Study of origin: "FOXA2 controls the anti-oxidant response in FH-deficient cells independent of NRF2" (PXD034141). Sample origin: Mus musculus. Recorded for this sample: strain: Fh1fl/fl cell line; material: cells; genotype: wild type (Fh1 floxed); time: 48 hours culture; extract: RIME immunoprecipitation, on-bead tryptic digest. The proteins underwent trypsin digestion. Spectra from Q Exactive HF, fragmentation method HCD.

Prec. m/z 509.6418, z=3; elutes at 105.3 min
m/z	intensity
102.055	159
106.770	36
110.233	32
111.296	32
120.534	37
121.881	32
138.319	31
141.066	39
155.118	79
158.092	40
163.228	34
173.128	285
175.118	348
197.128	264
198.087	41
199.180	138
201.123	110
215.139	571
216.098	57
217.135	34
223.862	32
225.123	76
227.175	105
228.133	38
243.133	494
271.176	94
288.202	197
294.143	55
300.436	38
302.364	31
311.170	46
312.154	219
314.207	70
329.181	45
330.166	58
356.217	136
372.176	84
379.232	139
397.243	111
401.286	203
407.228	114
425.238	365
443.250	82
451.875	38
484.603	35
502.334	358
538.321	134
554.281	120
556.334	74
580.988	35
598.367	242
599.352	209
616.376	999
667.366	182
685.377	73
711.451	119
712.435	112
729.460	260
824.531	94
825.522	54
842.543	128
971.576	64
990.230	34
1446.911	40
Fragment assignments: a(1) 102.055, y(1)-NH3 158.092, int(LS-CO) 173.128, y(1) 175.118, int(NT-H2O) 198.087, int(IL-CO) 199.180, int(LS) 201.123, a(2) 215.139, int(NT) 216.098, b(2)-H2O 225.123, int(IL) 227.175, int(LN) 228.133, b(2) 243.133, y(2)-NH3 271.176, y(2) 288.202, int(LNT-H2O) 311.170, b(3)-H2O 312.154, int(LSI) 314.207, int(LNT) 329.181, b(3) 330.166, int(ILE) 356.217, y(3) 401.286, b(4)-H2O 425.238, b(4) 443.250, y(4) 502.334, b(5)-H2O 538.321, b(5) 556.334, y(5)-H2O 598.367, y(5)-NH3 599.352, y(5) 616.376, b(6)-H2O 667.366, b(6) 685.377, y(6)-H2O 711.451, y(6)-NH3 712.435, y(6) 729.460, y(7)-H2O 824.531, y(7)-NH3 825.522, y(7) 842.543
First choice: ELSILELLNTLLR
Assignment confidence: almost certain, 99%
Chemical formula: C69H123N17O21; Bonds covered: 11 of 12; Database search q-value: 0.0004; Protein match: Myb-binding protein 1A (Mybbp1a, Q7TPV4); Protein positions: 1079-1091; Order not shown by the fragments: E1-L2